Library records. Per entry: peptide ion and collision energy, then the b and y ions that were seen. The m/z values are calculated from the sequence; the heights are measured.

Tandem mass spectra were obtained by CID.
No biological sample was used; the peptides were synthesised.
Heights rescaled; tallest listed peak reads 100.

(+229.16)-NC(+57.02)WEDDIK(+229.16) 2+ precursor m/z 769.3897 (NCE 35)
m/z:344.213 rel:9 assignment:b1
m/z:376.276 rel:21 assignment:y1
m/z:489.360 rel:94 assignment:y2
m/z:504.244 rel:9 assignment:b2
m/z:604.387 rel:50 assignment:y3
m/z:690.323 rel:10 assignment:b3
m/z:719.414 rel:14 assignment:y4
m/z:819.366 rel:16 assignment:b4
m/z:848.456 rel:9 assignment:y5
m/z:934.393 rel:63 assignment:b5
m/z:1034.536 rel:12 assignment:y6
m/z:1049.420 rel:100 assignment:b6
m/z:1162.504 rel:11 assignment:b7
m/z:1194.566 rel:7 assignment:y7

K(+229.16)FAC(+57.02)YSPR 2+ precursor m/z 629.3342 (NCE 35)
m/z:272.172 rel:7 assignment:y2
m/z:359.204 rel:10 assignment:y3
m/z:377.171 rel:12 assignment:y6++
m/z:450.236 rel:2 assignment:b5++
m/z:450.705 rel:1 assignment:y7++
m/z:493.752 rel:10 assignment:b6++
m/z:505.334 rel:7 assignment:b2
m/z:522.267 rel:19 assignment:y4
m/z:542.278 rel:3 assignment:b7++
m/z:576.371 rel:5 assignment:b3
m/z:682.298 rel:2 assignment:y5
m/z:736.401 rel:100 assignment:b4
m/z:753.335 rel:4 assignment:y6
m/z:899.465 rel:28 assignment:b5
m/z:900.403 rel:13 assignment:y7
m/z:986.497 rel:10 assignment:b6

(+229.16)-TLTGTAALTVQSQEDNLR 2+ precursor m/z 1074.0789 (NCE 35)
m/z:331.218 rel:13 assignment:b1
m/z:402.246 rel:61 assignment:y3
m/z:444.302 rel:23 assignment:b2
m/z:517.273 rel:16 assignment:y4
m/z:545.350 rel:31 assignment:b3
m/z:602.371 rel:22 assignment:b4
m/z:646.315 rel:11 assignment:y5
m/z:651.836 rel:2 assignment:y11++
m/z:703.419 rel:44 assignment:b5
m/z:773.397 rel:8 assignment:y14++
m/z:774.374 rel:72 assignment:y6
m/z:801.908 rel:3 assignment:y15++
m/z:845.493 rel:100 assignment:b7
m/z:861.406 rel:45 assignment:y7
m/z:958.577 rel:77 assignment:b8
m/z:989.465 rel:41 assignment:y8
m/z:1059.625 rel:32 assignment:b9
m/z:1088.533 rel:29 assignment:y9
m/z:1158.693 rel:8 assignment:b10
m/z:1189.581 rel:74 assignment:y10
m/z:1286.752 rel:36 assignment:b11
m/z:1302.665 rel:57 assignment:y11
m/z:1373.784 rel:61 assignment:b12
m/z:1444.739 rel:56 assignment:y13
m/z:1501.842 rel:8 assignment:b13
m/z:1545.787 rel:24 assignment:y14
m/z:1602.808 rel:46 assignment:y15
m/z:1630.885 rel:13 assignment:b14
m/z:1703.856 rel:55 assignment:y16
m/z:1745.912 rel:57 assignment:b15
m/z:1816.940 rel:27 assignment:y17
m/z:1859.955 rel:6 assignment:b16
m/z:1973.039 rel:12 assignment:b17

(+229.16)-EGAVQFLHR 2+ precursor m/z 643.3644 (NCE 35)
m/z:312.178 rel:9 assignment:y2
m/z:359.213 rel:30 assignment:b1
m/z:416.234 rel:11 assignment:b2
m/z:425.262 rel:9 assignment:y3
m/z:487.271 rel:30 assignment:b3
m/z:556.309 rel:23 assignment:b8++
m/z:572.330 rel:16 assignment:y4
m/z:586.340 rel:32 assignment:b4
m/z:700.389 rel:27 assignment:y5
m/z:714.398 rel:52 assignment:b5
m/z:799.457 rel:25 assignment:y6
m/z:861.467 rel:66 assignment:b6
m/z:870.494 rel:11 assignment:y7
m/z:927.516 rel:77 assignment:y8
m/z:974.551 rel:100 assignment:b7
m/z:1111.610 rel:52 assignment:b8

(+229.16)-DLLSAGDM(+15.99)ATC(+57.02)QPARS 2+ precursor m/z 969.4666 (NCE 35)
m/z:345.197 rel:37 assignment:b1
m/z:430.241 rel:20 assignment:y4
m/z:445.711 rel:2 assignment:y8++
m/z:458.281 rel:27 assignment:b2
m/z:558.299 rel:9 assignment:y5
m/z:571.365 rel:37 assignment:b3
m/z:576.742 rel:1 assignment:y10++
m/z:640.772 rel:9 assignment:y12++
m/z:658.397 rel:21 assignment:b4
m/z:684.288 rel:2 assignment:y13++
m/z:718.330 rel:11 assignment:y6
m/z:729.434 rel:18 assignment:b5
m/z:740.830 rel:4 assignment:y14++
m/z:786.456 rel:12 assignment:b6
m/z:797.372 rel:3 assignment:y15++
m/z:819.378 rel:15 assignment:y7
m/z:890.415 rel:17 assignment:y8
m/z:901.483 rel:100 assignment:b7
m/z:916.945 rel:59 assignment:b15++
m/z:1037.450 rel:40 assignment:y9
m/z:1048.518 rel:5 assignment:b8
m/z:1119.555 rel:5 assignment:b9
m/z:1152.477 rel:3 assignment:y10
m/z:1209.499 rel:15 assignment:y11
m/z:1220.603 rel:4 assignment:b10
m/z:1280.536 rel:10 assignment:y12
m/z:1367.568 rel:21 assignment:y13
m/z:1380.634 rel:3 assignment:b11
m/z:1480.652 rel:7 assignment:y14
m/z:1508.692 rel:8 assignment:b12
m/z:1593.736 rel:13 assignment:y15
m/z:1676.782 rel:1 assignment:b14

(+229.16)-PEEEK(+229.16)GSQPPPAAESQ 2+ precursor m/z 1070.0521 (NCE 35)
m/z:363.151 rel:3 assignment:y3
m/z:434.188 rel:4 assignment:y4
m/z:456.266 rel:4 assignment:b2
m/z:585.308 rel:6 assignment:b3
m/z:602.278 rel:8 assignment:y6
m/z:672.364 rel:14 assignment:b8++
m/z:699.331 rel:22 assignment:y7
m/z:714.351 rel:6 assignment:b4
m/z:720.890 rel:10 assignment:b9++
m/z:769.417 rel:7 assignment:b10++
m/z:796.384 rel:100 assignment:y8
m/z:817.943 rel:1 assignment:b11++
m/z:853.462 rel:23 assignment:b12++
m/z:888.980 rel:22 assignment:b13++
m/z:906.944 rel:2 assignment:y15++
m/z:924.442 rel:2 assignment:y9
m/z:997.018 rel:2 assignment:b15++
m/z:1011.474 rel:1 assignment:y10
m/z:1128.630 rel:3 assignment:b6
m/z:1215.662 rel:7 assignment:b7
m/z:1343.721 rel:81 assignment:b8
m/z:1425.754 rel:2 assignment:y12
m/z:1440.773 rel:4 assignment:b9
m/z:1537.826 rel:1 assignment:b10

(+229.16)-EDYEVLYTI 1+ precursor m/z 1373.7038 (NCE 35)
m/z:474.240 rel:13 assignment:b2
m/z:637.303 rel:8 assignment:b3
m/z:766.346 rel:42 assignment:b4
m/z:865.414 rel:64 assignment:b5
m/z:978.498 rel:100 assignment:b6
m/z:1141.562 rel:94 assignment:b7
m/z:1242.609 rel:41 assignment:b8